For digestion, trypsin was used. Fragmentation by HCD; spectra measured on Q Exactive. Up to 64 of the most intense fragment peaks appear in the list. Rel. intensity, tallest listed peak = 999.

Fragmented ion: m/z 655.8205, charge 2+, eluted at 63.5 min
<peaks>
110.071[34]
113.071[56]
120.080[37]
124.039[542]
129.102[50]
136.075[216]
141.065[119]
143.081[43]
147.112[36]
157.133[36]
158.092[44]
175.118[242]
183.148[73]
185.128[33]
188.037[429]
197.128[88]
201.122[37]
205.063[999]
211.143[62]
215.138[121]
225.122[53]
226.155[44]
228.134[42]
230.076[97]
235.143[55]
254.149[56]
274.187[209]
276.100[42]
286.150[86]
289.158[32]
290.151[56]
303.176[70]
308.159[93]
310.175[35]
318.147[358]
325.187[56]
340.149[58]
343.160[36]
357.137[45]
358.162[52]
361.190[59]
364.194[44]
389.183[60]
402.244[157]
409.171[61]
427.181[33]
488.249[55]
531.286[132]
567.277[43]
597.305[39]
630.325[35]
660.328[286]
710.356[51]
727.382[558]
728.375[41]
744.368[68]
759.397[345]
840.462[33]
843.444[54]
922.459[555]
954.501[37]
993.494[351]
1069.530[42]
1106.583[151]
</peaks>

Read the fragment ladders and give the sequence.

Precursor m/z 655.8205 at 2+ works out to 1309.626 Da neutral mass.

y ladder (C-terminus first), start = water + proton (19.018):
y1 175.118: +156.100 = R
y2 303.176: +128.058 = Q
y3 402.244: +99.068 = V
y4 531.286: +129.042 = E
y5 660.328: +129.042 = E
y6 759.397: +99.069 = V
y7 922.459: +163.062 = Y
y8 993.494: +71.035 = A
y9 1106.583: +113.089 = L/I
From the final y ion to the full peptide (MH+): 204.05 = possibly G + M(+15.99)

b series | from N-terminus | start H+ (1.007):
b2 205.063: +204.056 = possibly G + M(+15.99)
b3 318.147: +113.084 = L/I
b4 389.183: +71.036 = A

Together the steps give {204.056}LAYVEEVQR, with each open stretch written as its mass. Leu and Ile weigh the same, so both are written L.

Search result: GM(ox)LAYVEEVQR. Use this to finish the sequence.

204.056 = GM(ox) (calculated 204.057)
The peptide's calculated mass is 1309.634 Da.

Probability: 99%
What each peak is: 205.063 = b2; 922.459 = y7; 318.147 = b3; 993.494 = y8; 759.397 = y6; 660.328 = y5; 175.118 = y1; 136.075 = immonium Y; 402.244 = y3; 1106.583 = y9; 531.286 = y4; 141.065 = b2-CH4SO; 286.150 = y2-NH3; 303.176 = y2; 389.183 = b4; 361.190 = a4; 340.149 = int VEE-H2O; 325.187 = b4-CH4SO; 290.151 = a3; 254.149 = b3-CH4SO; 488.249 = y8-H2O++; 358.162 = int VEE; 158.092 = y1-NH3; 228.134 = int VQ; 157.133 = int LA-CO; 185.128 = int LA